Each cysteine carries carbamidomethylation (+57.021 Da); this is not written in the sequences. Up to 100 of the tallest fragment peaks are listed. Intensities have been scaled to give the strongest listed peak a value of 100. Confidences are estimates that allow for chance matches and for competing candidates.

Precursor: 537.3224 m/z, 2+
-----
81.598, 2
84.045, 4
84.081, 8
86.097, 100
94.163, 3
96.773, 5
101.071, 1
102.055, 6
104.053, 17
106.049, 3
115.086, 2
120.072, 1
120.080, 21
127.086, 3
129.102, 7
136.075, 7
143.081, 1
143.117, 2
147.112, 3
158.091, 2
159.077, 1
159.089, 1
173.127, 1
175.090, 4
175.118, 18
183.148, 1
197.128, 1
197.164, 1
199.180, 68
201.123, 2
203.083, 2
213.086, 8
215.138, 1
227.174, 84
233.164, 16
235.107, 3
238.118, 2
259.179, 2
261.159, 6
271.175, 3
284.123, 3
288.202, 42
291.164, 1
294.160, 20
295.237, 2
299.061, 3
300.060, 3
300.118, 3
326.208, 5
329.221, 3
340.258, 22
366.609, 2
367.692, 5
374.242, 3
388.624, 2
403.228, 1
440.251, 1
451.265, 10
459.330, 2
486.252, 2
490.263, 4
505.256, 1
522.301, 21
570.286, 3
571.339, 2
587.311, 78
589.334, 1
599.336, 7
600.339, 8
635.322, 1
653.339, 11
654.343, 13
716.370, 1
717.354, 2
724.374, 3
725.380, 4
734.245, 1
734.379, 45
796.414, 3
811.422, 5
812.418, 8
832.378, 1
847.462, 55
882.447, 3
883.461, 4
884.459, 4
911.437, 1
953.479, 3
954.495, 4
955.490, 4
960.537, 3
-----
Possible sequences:
1. LLLFPSDLR, probability 0.99
Elemental formula: C51H84N12O13 | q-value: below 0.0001 | Observed mass: 1072.630 Da | Order not fixed by the main ion series: none
Annotation: 175.118 is y1 +R; 288.202 is y2 +L; 403.228 is y3 +D; 490.263 is y4 +S; 587.311 is y5 +P; 294.160 is y5++; 734.379 is y6 +F; 367.692 is y6++; 847.462 is y7 +L; 960.537 is y8 +L; 227.174 is b2 +LL; 340.258 is b3 +L; 158.091 is y1-NH3; 271.175 is y2-NH3; 570.286 is y5-NH3; 716.370 is y6-H2O; 717.354 is y6-NH3; 199.180 is a2; 233.164 is int(LF-CO); 261.159 is int(LF); 300.118 is int(PSD); 374.242 is int(LLF); 86.097 is L/I immonium; 120.080 is F immonium
Apparently also in the isolation window: KLEDLPDAAMAYLR, charge 3, m/z 535.95; its peaks: 451.265 is y3; 486.252 is b4; 522.301 is y4; 599.336 is b5; 653.339 is y5; 724.374 is y6; 882.447 is b8

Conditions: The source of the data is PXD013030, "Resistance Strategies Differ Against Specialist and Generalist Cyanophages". Recorded for this sample: organism: Synechococcus; treatment: cyanophage infection. The proteins underwent trypsin digestion. Acquired on Q Exactive with HCD.